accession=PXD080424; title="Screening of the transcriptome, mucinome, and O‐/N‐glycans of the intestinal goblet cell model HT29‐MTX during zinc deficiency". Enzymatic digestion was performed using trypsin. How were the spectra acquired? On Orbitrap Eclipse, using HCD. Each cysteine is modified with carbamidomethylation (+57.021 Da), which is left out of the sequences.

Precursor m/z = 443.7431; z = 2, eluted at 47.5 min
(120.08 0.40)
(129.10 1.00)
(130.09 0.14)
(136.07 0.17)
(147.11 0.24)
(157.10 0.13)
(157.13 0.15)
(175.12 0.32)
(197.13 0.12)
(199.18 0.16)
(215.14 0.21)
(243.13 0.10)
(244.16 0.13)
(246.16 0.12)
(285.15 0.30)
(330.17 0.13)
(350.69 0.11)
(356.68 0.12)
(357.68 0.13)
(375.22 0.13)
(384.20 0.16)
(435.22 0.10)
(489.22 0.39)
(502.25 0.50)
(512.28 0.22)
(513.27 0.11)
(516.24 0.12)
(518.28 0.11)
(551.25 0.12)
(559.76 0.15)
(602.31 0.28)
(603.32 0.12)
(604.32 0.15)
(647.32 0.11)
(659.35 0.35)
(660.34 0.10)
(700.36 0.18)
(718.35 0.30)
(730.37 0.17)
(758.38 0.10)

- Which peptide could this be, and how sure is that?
  AGVFHVEK, 98%

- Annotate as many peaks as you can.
  120.08 -> imm. F | 129.10 -> y1-H2O | 130.09 -> y1-NH3 | 147.11 -> y1 | 330.17 -> y5²⁺ | 375.22 -> y3 | 384.20 -> int. VFH | 435.22 -> precursor-NH3²⁺ | 512.28 -> y4 | 659.35 -> y5

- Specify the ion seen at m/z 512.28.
  You are looking at y4 at m/z 512.28, which corresponds to the last 4 residues (HVEK), charge 1+.